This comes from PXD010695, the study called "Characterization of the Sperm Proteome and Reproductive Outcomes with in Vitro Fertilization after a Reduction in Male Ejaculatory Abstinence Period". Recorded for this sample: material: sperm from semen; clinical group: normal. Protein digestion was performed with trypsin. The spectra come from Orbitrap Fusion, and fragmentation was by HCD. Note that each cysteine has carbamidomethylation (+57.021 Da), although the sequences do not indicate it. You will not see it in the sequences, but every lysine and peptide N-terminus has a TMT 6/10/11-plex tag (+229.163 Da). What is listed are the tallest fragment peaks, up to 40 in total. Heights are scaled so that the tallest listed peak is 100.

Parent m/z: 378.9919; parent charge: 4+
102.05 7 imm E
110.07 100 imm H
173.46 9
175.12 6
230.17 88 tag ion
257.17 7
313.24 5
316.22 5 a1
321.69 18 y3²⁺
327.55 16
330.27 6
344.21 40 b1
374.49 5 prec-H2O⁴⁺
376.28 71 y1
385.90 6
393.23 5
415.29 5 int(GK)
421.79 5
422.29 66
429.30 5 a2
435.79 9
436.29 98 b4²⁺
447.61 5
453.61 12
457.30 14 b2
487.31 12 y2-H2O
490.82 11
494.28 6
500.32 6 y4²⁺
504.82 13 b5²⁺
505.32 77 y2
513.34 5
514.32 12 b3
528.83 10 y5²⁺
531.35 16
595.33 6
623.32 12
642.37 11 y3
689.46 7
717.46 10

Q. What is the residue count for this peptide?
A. Number of residues: 7.

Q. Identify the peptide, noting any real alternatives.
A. NLGKHEK - 0.99